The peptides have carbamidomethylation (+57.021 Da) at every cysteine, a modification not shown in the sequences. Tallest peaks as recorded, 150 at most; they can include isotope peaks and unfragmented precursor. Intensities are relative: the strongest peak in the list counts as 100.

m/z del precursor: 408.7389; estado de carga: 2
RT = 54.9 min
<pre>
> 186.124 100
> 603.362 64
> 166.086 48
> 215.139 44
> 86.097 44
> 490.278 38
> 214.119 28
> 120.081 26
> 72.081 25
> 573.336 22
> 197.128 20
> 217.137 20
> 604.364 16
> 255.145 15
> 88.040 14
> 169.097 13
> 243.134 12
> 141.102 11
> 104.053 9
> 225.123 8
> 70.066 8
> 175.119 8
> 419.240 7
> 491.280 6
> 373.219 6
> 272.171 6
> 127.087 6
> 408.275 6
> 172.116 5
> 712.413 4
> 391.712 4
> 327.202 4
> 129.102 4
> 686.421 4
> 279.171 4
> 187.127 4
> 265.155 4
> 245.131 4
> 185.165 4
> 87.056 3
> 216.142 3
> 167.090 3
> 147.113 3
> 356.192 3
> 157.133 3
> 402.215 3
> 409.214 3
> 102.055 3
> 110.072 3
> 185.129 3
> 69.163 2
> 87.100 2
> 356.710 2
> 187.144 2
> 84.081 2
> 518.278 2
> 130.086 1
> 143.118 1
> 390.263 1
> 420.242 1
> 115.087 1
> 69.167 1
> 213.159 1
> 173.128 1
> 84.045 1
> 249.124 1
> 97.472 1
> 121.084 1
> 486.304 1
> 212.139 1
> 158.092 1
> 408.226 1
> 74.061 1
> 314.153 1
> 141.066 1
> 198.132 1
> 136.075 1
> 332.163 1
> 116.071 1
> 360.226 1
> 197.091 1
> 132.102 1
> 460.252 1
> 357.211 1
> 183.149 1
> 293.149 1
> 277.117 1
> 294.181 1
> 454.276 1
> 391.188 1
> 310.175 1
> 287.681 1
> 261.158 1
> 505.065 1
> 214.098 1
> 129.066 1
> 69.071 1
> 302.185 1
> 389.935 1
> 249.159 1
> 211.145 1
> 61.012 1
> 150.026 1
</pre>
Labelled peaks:
* 175.12 = y1 +R
* 272.17 = y2 +P
* 419.24 = y3 +F
* 490.28 = y4 +A
* 603.36 = y5 +I
* 302.19 = y5 2+
* 214.12 = b2 +NV
* 327.20 = b3 +I
* 158.09 = y1-NH3
* 255.15 = y2-NH3
* 402.22 = y3-NH3
* 197.09 = b2-NH3
* 310.18 = b3-NH3
* 87.06 = a1
* 186.12 = a2
* 157.13 = IA-CO internal
* 185.13 = IA internal
* 185.17 = VI-CO internal
* 213.16 = VI internal
* 70.07 = imm. P
* 72.08 = imm. V
* 86.10 = imm. L/I
* 120.08 = imm. F
* 87.10 = imm. L/I isotope
* 121.08 = imm. F isotope
* 187.13 = a2 isotope
* 420.24 = y3 isotope
* 491.28 = y4 isotope
* 604.36 = y5 isotope
Best candidate: NVIAFPR - highly likely
Formula: C38H61N11O9
Calculated mass: 815.4654 Da
Precursor error: -2.6 ppm
Backbone bonds with an ion: 5 of 6
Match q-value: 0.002
Precursor neutral mass: 815.463 Da

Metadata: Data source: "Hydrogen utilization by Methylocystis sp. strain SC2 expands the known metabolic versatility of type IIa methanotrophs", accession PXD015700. The specimen is from Methylocystis hydrogenophila. Sample conditions: strain: SC2; material: cells. Digested with trypsin. Note that the instrument was Q Exactive.